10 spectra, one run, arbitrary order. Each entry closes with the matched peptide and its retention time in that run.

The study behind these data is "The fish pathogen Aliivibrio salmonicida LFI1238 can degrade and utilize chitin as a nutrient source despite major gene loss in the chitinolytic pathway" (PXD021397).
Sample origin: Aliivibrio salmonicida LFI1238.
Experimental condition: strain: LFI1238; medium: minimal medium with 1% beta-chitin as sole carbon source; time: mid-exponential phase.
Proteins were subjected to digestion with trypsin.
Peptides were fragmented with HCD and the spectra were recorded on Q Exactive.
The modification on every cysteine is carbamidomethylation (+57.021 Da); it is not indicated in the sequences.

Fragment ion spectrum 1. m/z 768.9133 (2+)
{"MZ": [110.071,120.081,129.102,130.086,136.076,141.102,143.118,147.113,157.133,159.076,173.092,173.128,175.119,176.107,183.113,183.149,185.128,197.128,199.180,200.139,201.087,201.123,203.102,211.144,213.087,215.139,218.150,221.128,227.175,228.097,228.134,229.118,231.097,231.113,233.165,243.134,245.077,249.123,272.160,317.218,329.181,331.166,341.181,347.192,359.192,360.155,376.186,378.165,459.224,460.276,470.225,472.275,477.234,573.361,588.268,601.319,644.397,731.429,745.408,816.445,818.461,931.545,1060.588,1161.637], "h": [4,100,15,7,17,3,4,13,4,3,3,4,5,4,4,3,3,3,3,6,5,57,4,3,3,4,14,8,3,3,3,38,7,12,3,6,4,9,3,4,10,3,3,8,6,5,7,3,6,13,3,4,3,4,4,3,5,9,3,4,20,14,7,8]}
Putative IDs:
1) DLFTELSSAIIEAK | confident
Assigned peaks:
m/z 147.113: y(1) +K
m/z 218.150: y(2) +A
m/z 347.192: y(3) +E
m/z 460.276: y(4) +I
m/z 573.361: y(5) +I
m/z 644.397: y(6) +A
m/z 731.429: y(7) +S
m/z 818.461: y(8) +S
m/z 931.545: y(9) +L
m/z 1060.588: y(10) +E
m/z 1161.637: y(11) +T
m/z 229.118: b(2) +DL
m/z 376.186: b(3) +F
m/z 477.234: b(4) +T
m/z 129.102: y(1)-H2O
m/z 130.086: y(1)-NH3
m/z 200.139: y(2)-H2O
m/z 329.181: y(3)-H2O
m/z 459.224: b(4)-H2O
m/z 588.268: b(5)-H2O
m/z 201.123: a(2)
m/z 157.133: int. AI-CO
m/z 159.076: int. SA
m/z 173.092: int. EA-CO
m/z 185.128: int. AI
m/z 199.180: int. II-CO
m/z 201.087: int. EA
m/z 203.102: int. TE-CO
m/z 213.087: int. TE-H2O
m/z 215.139: int. EL-CO
m/z 221.128: int. FT-CO
m/z 227.175: int. II
m/z 231.097: int. TE
m/z 231.113: int. FT-H2O
m/z 243.134: int. EL
m/z 249.123: int. FT
m/z 272.160: int. SAI
m/z 359.192: int. LSSA
m/z 360.155: int. FTE-H2O
m/z 378.165: int. FTE
m/z 120.081: immonium F
RT: 70.8 min

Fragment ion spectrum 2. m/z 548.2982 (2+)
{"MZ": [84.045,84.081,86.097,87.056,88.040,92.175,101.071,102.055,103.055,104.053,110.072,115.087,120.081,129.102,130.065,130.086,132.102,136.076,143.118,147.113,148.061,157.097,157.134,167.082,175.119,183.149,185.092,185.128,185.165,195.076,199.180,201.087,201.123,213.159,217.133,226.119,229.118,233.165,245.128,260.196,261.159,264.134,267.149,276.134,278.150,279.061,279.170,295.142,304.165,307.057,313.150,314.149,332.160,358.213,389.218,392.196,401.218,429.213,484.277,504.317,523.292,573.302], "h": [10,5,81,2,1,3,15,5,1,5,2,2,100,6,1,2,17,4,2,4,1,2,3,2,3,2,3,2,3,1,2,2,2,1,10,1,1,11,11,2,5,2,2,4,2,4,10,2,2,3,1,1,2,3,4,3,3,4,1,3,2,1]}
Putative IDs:
1) LFQPSPFFL | confident
Assigned peaks:
m/z 132.102: y(1) +L
m/z 279.170: y(2) +F
m/z 523.292: y(4) +PF
m/z 261.159: b(2) +LF
m/z 389.218: b(3) +Q
m/z 573.302: b(5) +PS
m/z 233.165: a(2)
m/z 157.097: int. PS-CO
m/z 167.082: int. PS-H2O
m/z 185.092: int. PS
m/z 217.133: int. PF-CO
m/z 226.119: int. QP
m/z 245.128: int. PF
m/z 267.149: int. FF-CO
m/z 276.134: int. FQ
m/z 295.142: int. FF
m/z 313.150: int. QPS
m/z 314.149: int. SPF-H2O
m/z 332.160: int. SPF
m/z 392.196: int. PFF
m/z 429.213: int. PSPF
m/z 84.045: immonium Q-NH3
m/z 86.097: immonium L/I
m/z 101.071: immonium Q
m/z 120.081: immonium F
RT: 68.0 min

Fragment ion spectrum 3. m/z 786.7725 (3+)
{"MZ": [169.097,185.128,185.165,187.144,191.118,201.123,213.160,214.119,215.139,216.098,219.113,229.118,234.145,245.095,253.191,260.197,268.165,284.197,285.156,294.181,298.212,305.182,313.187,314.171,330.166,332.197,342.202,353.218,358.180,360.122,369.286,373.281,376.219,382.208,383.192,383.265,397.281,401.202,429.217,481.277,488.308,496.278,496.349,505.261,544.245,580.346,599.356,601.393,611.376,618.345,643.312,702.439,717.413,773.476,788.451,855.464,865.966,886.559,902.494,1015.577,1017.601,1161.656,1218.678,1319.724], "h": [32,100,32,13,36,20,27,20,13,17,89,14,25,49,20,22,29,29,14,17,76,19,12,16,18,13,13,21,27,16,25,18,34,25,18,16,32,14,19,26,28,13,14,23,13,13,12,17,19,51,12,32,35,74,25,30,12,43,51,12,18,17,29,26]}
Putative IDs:
1) IALVVDPM(ox)LATGGSMIATLDLLK | confident
Assigned peaks:
m/z 260.197: y(2) +LK
m/z 373.281: y(3) +L
m/z 187.144: y(3)²⁺
m/z 488.308: y(4) +D
m/z 601.393: y(5) +L
m/z 702.439: y(6) +T
m/z 773.476: y(7) +A
m/z 886.559: y(8) +I
m/z 1017.601: y(9) +M
m/z 1161.656: y(11) +GS
m/z 1218.678: y(12) +G
m/z 1319.724: y(13) +T
m/z 185.128: b(2) +IA
m/z 298.212: b(3) +L
m/z 397.281: b(4) +V
m/z 496.349: b(5) +V
m/z 611.376: b(6) +D
m/z 855.464: b(8) +PM(ox)
m/z 369.286: a(4)
m/z 216.098: int. TGG
m/z 284.197: int. ALV
m/z 314.171: int. VVD
m/z 330.166: int. TLD
m/z 342.202: int. LDL
m/z 358.180: int. PM(ox)L
m/z 360.122: int. DPM(ox)
m/z 383.265: int. ALVV
m/z 401.202: int. ATLD
m/z 429.217: int. PM(ox)LA
RT: 69.5 min

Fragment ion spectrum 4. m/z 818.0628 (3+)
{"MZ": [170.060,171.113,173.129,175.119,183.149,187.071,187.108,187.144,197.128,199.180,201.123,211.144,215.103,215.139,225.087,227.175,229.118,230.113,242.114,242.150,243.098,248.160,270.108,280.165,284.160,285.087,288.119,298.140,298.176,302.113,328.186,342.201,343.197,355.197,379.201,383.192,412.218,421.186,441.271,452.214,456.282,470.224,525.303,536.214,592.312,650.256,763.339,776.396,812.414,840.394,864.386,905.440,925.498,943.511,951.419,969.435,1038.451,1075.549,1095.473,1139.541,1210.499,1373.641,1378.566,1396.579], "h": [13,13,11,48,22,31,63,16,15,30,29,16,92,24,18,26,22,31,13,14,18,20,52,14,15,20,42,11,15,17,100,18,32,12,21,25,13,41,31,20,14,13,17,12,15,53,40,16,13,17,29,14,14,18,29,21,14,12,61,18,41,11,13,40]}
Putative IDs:
1) DATLSLTQLIWDGSSTINDMDR | confident
Assigned peaks:
m/z 175.119: y(1) +R
m/z 421.186: y(3) +MD
m/z 536.214: y(4) +D
m/z 650.256: y(5) +N
m/z 763.339: y(6) +I
m/z 864.386: y(7) +T
m/z 951.419: y(8) +S
m/z 1038.451: y(9) +S
m/z 1095.473: y(10) +G
m/z 1210.499: y(11) +D
m/z 1396.579: y(12) +W
m/z 187.071: b(2) +DA
m/z 288.119: b(3) +T
m/z 943.511: b(9)
m/z 1378.566: y(12)-H2O
m/z 270.108: b(3)-H2O
m/z 383.192: b(4)-H2O
m/z 470.224: b(5)-H2O
m/z 812.414: b(8)-H2O
m/z 925.498: b(9)-H2O
m/z 343.197: int. LTQ
m/z 456.282: int. LTQL
Further peaks fit a co-eluting peptide: DVLLLDVTPLSFGIETM(ox)GGVMTK (3+), giving b(2) 215.103, y(2) 248.160, b(3) 328.186, y(3) 379.201, b(4) 441.271, y(6) 592.312, y(8) 840.394, y(9) 969.435, y(11) 1139.541, y(13) 1373.641
RT: 72.9 min

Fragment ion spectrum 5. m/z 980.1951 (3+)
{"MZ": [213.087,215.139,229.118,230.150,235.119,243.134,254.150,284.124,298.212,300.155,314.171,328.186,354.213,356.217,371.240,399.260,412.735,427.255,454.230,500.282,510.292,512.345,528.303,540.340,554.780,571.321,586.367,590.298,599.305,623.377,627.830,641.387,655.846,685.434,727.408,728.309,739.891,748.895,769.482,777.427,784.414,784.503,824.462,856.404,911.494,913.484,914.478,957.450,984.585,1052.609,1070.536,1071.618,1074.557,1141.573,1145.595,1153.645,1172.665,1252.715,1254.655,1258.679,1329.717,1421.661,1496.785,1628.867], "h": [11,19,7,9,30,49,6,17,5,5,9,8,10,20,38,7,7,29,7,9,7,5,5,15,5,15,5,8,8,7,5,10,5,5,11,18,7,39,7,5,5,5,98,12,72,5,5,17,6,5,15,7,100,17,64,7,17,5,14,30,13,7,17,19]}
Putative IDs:
1) IEIALTKPADTVEDLALAYSPGVAEPVR | confident
Assigned peaks:
m/z 371.240: y(3) +PVR
m/z 500.282: y(4) +E
m/z 571.321: y(5) +A
m/z 727.408: y(7) +GV
m/z 824.462: y(8) +P
m/z 412.735: y(8)²⁺
m/z 911.494: y(9) +S
m/z 1074.557: y(10) +Y
m/z 1145.595: y(11) +A
m/z 1258.679: y(12) +L
m/z 1329.717: y(13) +A
m/z 243.134: b(2) +IE
m/z 356.217: b(3) +I
m/z 427.255: b(4) +A
m/z 540.340: b(5) +L
m/z 641.387: b(6) +T
m/z 769.482: b(7) +K
m/z 1153.645: b(11)
m/z 1252.715: b(12) +V
m/z 1496.785: b(14) +ED
m/z 748.895: b(14)²⁺
m/z 354.213: y(3)-NH3
m/z 623.377: b(6)-H2O
m/z 739.891: b(14)-H2O²⁺
m/z 215.139: a(2)
m/z 399.260: a(4)
m/z 512.345: a(5)
m/z 229.118: int. VE
m/z 230.150: int. TK
m/z 254.150: int. PGV
m/z 284.124: int. PAD
m/z 298.212: int. IAL
m/z 300.155: int. DLA
m/z 314.171: int. EIA
m/z 454.230: int. PGVAE
RT: 54.8 min

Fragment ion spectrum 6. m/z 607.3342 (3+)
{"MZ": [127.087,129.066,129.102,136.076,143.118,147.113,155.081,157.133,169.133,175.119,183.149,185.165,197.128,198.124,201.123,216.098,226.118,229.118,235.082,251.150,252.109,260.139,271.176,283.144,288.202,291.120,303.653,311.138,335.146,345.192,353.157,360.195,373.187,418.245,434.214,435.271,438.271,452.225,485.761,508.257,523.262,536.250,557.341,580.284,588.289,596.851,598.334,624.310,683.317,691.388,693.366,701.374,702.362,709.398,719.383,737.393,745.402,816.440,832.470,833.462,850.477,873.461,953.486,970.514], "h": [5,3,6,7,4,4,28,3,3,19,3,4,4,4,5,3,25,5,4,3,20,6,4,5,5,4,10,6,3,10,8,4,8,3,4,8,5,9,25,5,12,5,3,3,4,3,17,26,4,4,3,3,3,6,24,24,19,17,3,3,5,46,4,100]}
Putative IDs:
1) HNTVATLLPGAFYFLR | confident
Assigned peaks:
m/z 175.119: y(1) +R
m/z 288.202: y(2) +L
m/z 435.271: y(3) +F
m/z 598.334: y(4) +Y
m/z 745.402: y(5) +F
m/z 816.440: y(6) +A
m/z 873.461: y(7) +G
m/z 970.514: y(8) +P
m/z 485.761: y(8)²⁺
m/z 252.109: b(2) +HN
m/z 353.157: b(3) +T
m/z 452.225: b(4) +V
m/z 523.262: b(5) +A
m/z 624.310: b(6) +T
m/z 737.393: b(7) +L
m/z 850.477: b(8) +L
m/z 693.366: b(13)²⁺
m/z 271.176: y(2)-NH3
m/z 418.245: y(3)-NH3
m/z 953.486: y(8)-NH3
m/z 235.082: b(2)-NH3
m/z 335.146: b(3)-H2O
m/z 434.214: b(4)-H2O
m/z 303.653: b(6)-H2O²⁺
m/z 719.383: b(7)-H2O
m/z 360.195: b(7)-H2O²⁺
m/z 832.470: b(8)-H2O
m/z 709.398: a(7)
m/z 127.087: int. PG-CO
m/z 129.066: int. GA
m/z 155.081: int. PG
m/z 201.123: int. TV
m/z 216.098: int. NT
m/z 226.118: int. PGA
m/z 283.144: int. FY-CO
m/z 311.138: int. FY
m/z 373.187: int. PGAF
m/z 536.250: int. PGAFY
m/z 683.317: int. PGAFYF
m/z 136.076: immonium Y
RT: 51.9 min

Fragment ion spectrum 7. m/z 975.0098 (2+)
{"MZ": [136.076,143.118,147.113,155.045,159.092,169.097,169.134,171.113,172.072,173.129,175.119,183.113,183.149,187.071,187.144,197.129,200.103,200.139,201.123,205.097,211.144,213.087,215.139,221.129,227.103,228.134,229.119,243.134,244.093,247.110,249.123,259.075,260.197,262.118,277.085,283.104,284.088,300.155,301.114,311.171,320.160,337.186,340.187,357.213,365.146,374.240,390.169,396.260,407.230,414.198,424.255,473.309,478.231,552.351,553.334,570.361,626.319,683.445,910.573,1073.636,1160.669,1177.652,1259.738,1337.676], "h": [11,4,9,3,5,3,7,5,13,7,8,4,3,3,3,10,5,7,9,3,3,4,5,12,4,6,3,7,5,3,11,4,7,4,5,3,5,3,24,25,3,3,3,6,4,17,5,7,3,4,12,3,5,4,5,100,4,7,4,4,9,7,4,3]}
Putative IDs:
1) NGELEM(ox)VSYNLIPVNLK | confident
Assigned peaks:
m/z 147.113: y(1) +K
m/z 260.197: y(2) +L
m/z 374.240: y(3) +N
m/z 473.309: y(4) +V
m/z 570.361: y(5) +P
m/z 683.445: y(6) +I
m/z 910.573: y(8) +NL
m/z 1073.636: y(9) +Y
m/z 1160.669: y(10) +S
m/z 1259.738: y(11) +V
m/z 172.072: b(2) +NG
m/z 301.114: b(3) +E
m/z 414.198: b(4) +L
m/z 357.213: y(3)-NH3
m/z 553.334: y(5)-NH3
m/z 155.045: b(2)-NH3
m/z 283.104: b(3)-H2O
m/z 284.088: b(3)-NH3
m/z 169.134: int. PV-CO
m/z 183.149: int. IP-CO
m/z 187.071: int. GE
m/z 197.129: int. PV
m/z 200.139: int. NL-CO
m/z 211.144: int. IP
m/z 215.139: int. EL-CO
m/z 228.134: int. NL
m/z 243.134: int. EL
m/z 247.110: int. M(ox)V
m/z 259.075: int. EM(ox)-H2O
m/z 277.085: int. EM(ox)
m/z 300.155: int. GEL
m/z 311.171: int. PVN
m/z 365.146: int. SYN
m/z 390.169: int. LEM(ox)
m/z 424.255: int. IPVN
m/z 478.231: int. SYNL
m/z 136.076: immonium Y
Further peaks fit a co-eluting peptide: TFAQYCPELLVASSFSK (2+), giving b(2) 249.123, b(3) 320.160, y(6) 626.319, y(11) 1177.652, y(12) 1337.676
RT: 50.1 min

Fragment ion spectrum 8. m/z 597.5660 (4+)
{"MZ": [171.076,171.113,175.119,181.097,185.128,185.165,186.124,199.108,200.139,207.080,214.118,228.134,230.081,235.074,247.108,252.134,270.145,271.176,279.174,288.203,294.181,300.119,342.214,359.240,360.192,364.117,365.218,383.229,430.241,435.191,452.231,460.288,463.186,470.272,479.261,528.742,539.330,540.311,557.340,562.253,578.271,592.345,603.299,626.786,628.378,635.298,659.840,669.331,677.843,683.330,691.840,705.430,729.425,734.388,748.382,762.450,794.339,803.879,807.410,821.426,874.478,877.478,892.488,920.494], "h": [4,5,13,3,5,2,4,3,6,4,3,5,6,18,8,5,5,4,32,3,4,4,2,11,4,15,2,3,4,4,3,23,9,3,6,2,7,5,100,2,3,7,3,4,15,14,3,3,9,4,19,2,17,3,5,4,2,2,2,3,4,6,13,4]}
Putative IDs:
1) M(ox)SEVVDKHNVNILYTAPTAIR | confident
Assigned peaks:
m/z 175.119: y(1) +R
m/z 288.203: y(2) +I
m/z 359.240: y(3) +A
m/z 460.288: y(4) +T
m/z 557.340: y(5) +P
m/z 279.174: y(5)²⁺
m/z 628.378: y(6) +A
m/z 729.425: y(7) +T
m/z 365.218: y(7)²⁺
m/z 892.488: y(8) +Y
m/z 235.074: b(2) +M(ox)S
m/z 364.117: b(3) +E
m/z 463.186: b(4) +V
m/z 562.253: b(5) +V
m/z 528.742: b(9)²⁺
m/z 578.271: b(10)²⁺ +V
m/z 635.298: b(11)²⁺ +N
m/z 691.840: b(12)²⁺ +I
m/z 748.382: b(13)²⁺ +L
m/z 271.176: y(2)-NH3
m/z 342.214: y(3)-NH3
m/z 539.330: y(5)-H2O
m/z 540.311: y(5)-NH3
m/z 874.478: y(8)-H2O
m/z 171.076: b(2)-CH4SO
m/z 300.119: b(3)-CH4SO
m/z 626.786: b(11)-NH3²⁺
m/z 683.330: b(12)-NH3²⁺
m/z 207.080: a(2)
m/z 435.191: a(4)
m/z 171.113: int. PT-CO
m/z 181.097: int. PT-H2O
m/z 185.128: int. AI
m/z 186.124: int. NV-CO
m/z 199.108: int. PT
m/z 200.139: int. NI-CO
m/z 214.118: int. NV
m/z 228.134: int. NI
m/z 252.134: int. TAP-H2O
m/z 270.145: int. TAP
m/z 383.229: int. PTAI
RT: 28.2 min

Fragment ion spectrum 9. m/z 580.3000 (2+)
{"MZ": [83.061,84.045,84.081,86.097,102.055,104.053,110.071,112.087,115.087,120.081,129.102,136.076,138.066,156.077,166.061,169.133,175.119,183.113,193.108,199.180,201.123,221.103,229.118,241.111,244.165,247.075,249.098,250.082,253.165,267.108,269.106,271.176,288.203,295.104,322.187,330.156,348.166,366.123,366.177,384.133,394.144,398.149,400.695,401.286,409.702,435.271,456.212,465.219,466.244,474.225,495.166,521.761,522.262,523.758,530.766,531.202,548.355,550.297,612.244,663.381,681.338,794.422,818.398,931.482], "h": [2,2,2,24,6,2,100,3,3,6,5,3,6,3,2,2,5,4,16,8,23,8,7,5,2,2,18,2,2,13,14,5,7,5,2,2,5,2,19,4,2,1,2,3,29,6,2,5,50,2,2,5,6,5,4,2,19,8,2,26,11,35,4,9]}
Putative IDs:
1) VEHMDFIRI | confident
Assigned peaks:
m/z 288.203: y(2) +RI
m/z 401.286: y(3) +I
m/z 548.355: y(4) +F
m/z 663.381: y(5) +D
m/z 794.422: y(6) +M
m/z 931.482: y(7) +H
m/z 466.244: y(7)²⁺
m/z 530.766: y(8)²⁺ +E
m/z 229.118: b(2) +VE
m/z 366.177: b(3) +H
m/z 612.244: b(5) +MD
m/z 271.176: y(2)-NH3
m/z 521.761: y(8)-H2O²⁺
m/z 348.166: b(3)-H2O
m/z 201.123: a(2)
m/z 241.111: int. HM-CO
m/z 247.075: int. MD
m/z 249.098: int. EH-H2O
m/z 267.108: int. EH
m/z 269.106: int. HM
m/z 384.133: int. HMD
m/z 394.144: int. MDF
m/z 398.149: int. EHM
m/z 531.202: int. HMDF
m/z 84.045: immonium E-H2O
m/z 86.097: immonium L/I
m/z 102.055: immonium E
m/z 104.053: immonium M
m/z 110.071: immonium H
m/z 112.087: immonium R-NH3
m/z 120.081: immonium F
m/z 522.262: y(8)-H2O²⁺ M+1
RT: 32.0 min

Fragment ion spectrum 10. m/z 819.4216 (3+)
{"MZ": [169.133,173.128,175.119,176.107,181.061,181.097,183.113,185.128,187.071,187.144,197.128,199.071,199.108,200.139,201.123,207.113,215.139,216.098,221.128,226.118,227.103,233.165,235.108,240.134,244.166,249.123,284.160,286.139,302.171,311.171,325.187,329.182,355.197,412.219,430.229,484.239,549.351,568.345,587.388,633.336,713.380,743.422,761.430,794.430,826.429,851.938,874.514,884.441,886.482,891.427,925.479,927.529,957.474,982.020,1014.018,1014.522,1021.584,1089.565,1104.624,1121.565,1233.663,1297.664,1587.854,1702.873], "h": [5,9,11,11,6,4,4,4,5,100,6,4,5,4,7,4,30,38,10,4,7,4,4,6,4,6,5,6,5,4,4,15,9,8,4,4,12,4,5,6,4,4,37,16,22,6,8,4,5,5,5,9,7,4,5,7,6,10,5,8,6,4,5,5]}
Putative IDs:
1) TISQLFDPEKEM(ox)FLPDRFVK | confident
Assigned peaks:
m/z 197.128: y(3)²⁺ +FVK
m/z 549.351: y(4) +R
m/z 761.430: y(6) +PD
m/z 874.514: y(7) +L
m/z 1021.584: y(8) +F
m/z 1297.664: y(10) +EM(ox)
m/z 713.380: y(11)²⁺ +K
m/z 826.429: y(13)²⁺ +PE
m/z 957.474: y(15)²⁺ +FD
m/z 1014.018: y(16)²⁺ +L
m/z 1121.565: y(18)²⁺ +SQ
m/z 215.139: b(2) +TI
m/z 302.171: b(3) +S
m/z 430.229: b(4) +Q
m/z 743.422: y(6)-H2O
m/z 1104.624: y(9)-CH4SO
m/z 1233.663: y(10)-CH4SO
m/z 1587.854: y(13)-CH4SO
m/z 794.430: y(13)-CH4SO²⁺
m/z 1702.873: y(14)-CH4SO
m/z 925.479: y(15)-CH4SO²⁺
m/z 982.020: y(16)-CH4SO²⁺
m/z 1089.565: y(18)-CH4SO²⁺
m/z 284.160: b(3)-H2O
m/z 412.219: b(4)-H2O
m/z 187.144: a(2)
m/z 173.128: int. IS-CO
m/z 183.113: int. IS-H2O
m/z 199.108: int. PE-CO
m/z 201.123: int. IS
m/z 216.098: int. SQ
m/z 227.103: int. PE
m/z 311.171: int. ISQ-H2O
m/z 329.182: int. ISQ
m/z 355.197: int. PEK
m/z 484.239: int. PEKE
m/z 1014.522: y(16)²⁺ M+1
RT: 43.4 min